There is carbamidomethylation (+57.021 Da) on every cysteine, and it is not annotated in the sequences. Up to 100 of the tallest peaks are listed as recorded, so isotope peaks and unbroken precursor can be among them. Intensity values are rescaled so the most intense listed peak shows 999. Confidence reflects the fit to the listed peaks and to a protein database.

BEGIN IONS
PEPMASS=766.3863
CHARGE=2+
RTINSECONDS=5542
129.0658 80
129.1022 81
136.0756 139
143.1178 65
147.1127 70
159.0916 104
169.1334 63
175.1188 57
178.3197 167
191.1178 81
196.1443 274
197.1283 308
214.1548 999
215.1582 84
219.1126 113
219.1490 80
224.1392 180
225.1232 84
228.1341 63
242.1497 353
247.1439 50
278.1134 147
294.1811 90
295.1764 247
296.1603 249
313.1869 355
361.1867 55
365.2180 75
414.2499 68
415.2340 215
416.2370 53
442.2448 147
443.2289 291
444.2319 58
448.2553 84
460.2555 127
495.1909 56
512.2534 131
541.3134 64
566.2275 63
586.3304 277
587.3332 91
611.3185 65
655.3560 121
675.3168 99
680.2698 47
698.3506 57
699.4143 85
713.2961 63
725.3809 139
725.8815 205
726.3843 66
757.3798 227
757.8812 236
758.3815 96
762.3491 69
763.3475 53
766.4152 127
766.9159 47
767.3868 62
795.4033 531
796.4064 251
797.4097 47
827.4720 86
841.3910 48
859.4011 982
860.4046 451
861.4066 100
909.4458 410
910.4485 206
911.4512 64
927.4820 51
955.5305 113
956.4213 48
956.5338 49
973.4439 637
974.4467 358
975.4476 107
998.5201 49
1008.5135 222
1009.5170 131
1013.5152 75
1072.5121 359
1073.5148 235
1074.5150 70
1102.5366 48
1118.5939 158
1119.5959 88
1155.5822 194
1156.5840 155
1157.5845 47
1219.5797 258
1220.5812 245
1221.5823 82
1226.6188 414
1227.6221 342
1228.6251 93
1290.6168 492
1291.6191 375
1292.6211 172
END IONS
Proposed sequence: QIAFVNPSYM[+15.9949]AFK
Certainty: favoured, 75%
Lower-ranked matches: QLAFVNPSYM[+15.9949]AFK (outside chance, 25%)
Peak annotations for the leading candidate:
129.1022	y1-H2O+
136.0756	imm(Y)
147.1127	y1+
191.1178	int. AF-CO
214.1548	a2+
215.1582	a2+ M+1
219.1126	int. AF
219.1490	int. FV-CO
224.1392	b2-H2O+
225.1232	b2-NH3+
242.1497	b2+
247.1439	int. FV
294.1811	y2+
295.1764	b3-H2O+
296.1603	b3-NH3+
313.1869	b3+
361.1867	int. FVN
365.2180	y3+
442.2448	b4-H2O+
443.2289	b4-NH3+
444.2319	b4-NH3+ M+1
448.2553	y4-CH4SO+
460.2555	b4+
495.1909	int. PSYM[+15.9949]
512.2534	y4+
541.3134	b5-H2O+
566.2275	int. PSYM[+15.9949]A
611.3185	y5-CH4SO+
655.3560	b6-H2O+
675.3168	y5+
698.3506	y6-CH4SO+
713.2961	int. PSYM[+15.9949]AF
757.3798	precursor-H2O++
757.8812	precursor-H2O++ M+1
758.3815	precursor-H2O++ M+2
762.3491	y6+
763.3475	y6+ M+1
795.4033	y7-CH4SO+
796.4064	y7-CH4SO+ M+1
797.4097	y7-CH4SO+ M+2
841.3910	y7-H2O+
859.4011	y7+
860.4046	y7+ M+1
861.4066	y7+ M+2
909.4458	y8-CH4SO+
910.4485	y8-CH4SO+ M+1
911.4512	y8-CH4SO+ M+2
956.4213	y8-NH3+
973.4439	y8+
974.4467	y8+ M+1
975.4476	y8+ M+2
1008.5135	y9-CH4SO+
1009.5170	y9-CH4SO+ M+1
1072.5121	y9+
1073.5148	y9+ M+1
1074.5150	y9+ M+2
1155.5822	y10-CH4SO+
1156.5840	y10-CH4SO+ M+1
1157.5845	y10-CH4SO+ M+2
1219.5797	y10+
1220.5812	y10+ M+1
1221.5823	y10+ M+2
1226.6188	y11-CH4SO+
1227.6221	y11-CH4SO+ M+1
1228.6251	y11-CH4SO+ M+2
1290.6168	y11+
1291.6191	y11+ M+1
1292.6211	y11+ M+2

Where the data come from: The sample: organism: Homo sapiens; method: Orbitrap Fusion Lumos, trypsin digest, EThcD. The protease used was trypsin. Fragment ions were generated by HCD.